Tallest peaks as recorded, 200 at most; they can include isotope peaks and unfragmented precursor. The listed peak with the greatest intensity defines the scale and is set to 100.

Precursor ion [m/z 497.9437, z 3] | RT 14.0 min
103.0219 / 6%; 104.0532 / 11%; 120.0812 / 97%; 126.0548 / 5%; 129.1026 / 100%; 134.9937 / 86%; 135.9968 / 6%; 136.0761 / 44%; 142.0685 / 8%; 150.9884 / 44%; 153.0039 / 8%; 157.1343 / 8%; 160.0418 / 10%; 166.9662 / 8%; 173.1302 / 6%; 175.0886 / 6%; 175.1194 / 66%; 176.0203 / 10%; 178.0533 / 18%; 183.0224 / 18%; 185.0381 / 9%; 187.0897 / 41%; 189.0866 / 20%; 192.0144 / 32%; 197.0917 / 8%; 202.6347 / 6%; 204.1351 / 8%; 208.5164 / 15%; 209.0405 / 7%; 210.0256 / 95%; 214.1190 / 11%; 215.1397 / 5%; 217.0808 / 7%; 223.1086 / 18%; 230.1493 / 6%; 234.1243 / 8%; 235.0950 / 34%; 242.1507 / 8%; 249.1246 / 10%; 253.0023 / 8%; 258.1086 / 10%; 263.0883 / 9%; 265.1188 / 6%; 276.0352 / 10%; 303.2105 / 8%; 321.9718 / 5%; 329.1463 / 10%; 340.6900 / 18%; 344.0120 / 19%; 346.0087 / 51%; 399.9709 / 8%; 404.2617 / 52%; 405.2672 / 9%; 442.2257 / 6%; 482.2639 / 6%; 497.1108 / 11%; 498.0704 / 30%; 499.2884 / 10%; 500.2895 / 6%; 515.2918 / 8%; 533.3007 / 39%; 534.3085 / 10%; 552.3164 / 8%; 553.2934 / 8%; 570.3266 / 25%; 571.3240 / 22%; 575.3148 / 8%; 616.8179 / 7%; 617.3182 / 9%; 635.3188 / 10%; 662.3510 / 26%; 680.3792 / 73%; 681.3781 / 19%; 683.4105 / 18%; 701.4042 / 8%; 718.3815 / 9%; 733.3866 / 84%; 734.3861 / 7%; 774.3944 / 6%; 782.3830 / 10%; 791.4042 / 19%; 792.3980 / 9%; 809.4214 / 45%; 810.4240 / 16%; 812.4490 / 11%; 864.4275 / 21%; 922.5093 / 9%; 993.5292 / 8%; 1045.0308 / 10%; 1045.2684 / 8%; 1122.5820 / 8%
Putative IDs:
1) KLQEALEFETKR - 99%
Molecular formula: C66H110N18O21; Monoisotopic mass: 1490.8093 Da; Backbone bonds with an ion: 9 of 11; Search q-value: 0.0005; From protein: Dachshund homolog 1 (DACH1, Q9UI36); Residues: 691-702; Protein's organism: Homo sapiens; Order taken from the database: K1-Q3
Peaks accounted for: 120.0812 -> immonium F; 175.1194 -> y1; 202.6347 -> y3²⁺; 303.2105 -> y2; 329.1463 -> QEA internal; 340.6900 -> y5²⁺; 404.2617 -> y3; 405.2672 -> y3+i; 482.2639 -> b4-NH3; 515.2918 -> y4-H2O; 533.3007 -> y4; 534.3085 -> y4+i; 552.3164 -> b5-H2O; 553.2934 -> b5-NH3; 570.3266 -> b5; 616.8179 -> y10-H2O²⁺; 617.3182 -> y10-NH3²⁺; 662.3510 -> y5-H2O; 680.3792 -> y5; 681.3781 -> y5+i; 683.4105 -> b6; 791.4042 -> y6-H2O; 792.3980 -> y6-NH3; 809.4214 -> y6; 810.4240 -> y6+i; 812.4490 -> b7; 922.5093 -> y7; 993.5292 -> y8; 1122.5820 -> y9

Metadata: The sample material stems from Homo sapiens. Recorded for this sample: strain: HEK293; material: immunoprecipitated Myc-VASP gel band; genotype: overexpression of Myc-tagged human VASP; treatment: MG-132; dose: 10 µM; time: 1 h; extract: Myc immunoprecipitation. The digesting enzyme was trypsin. Data were collected with HCD fragmentation on Q Exactive HF.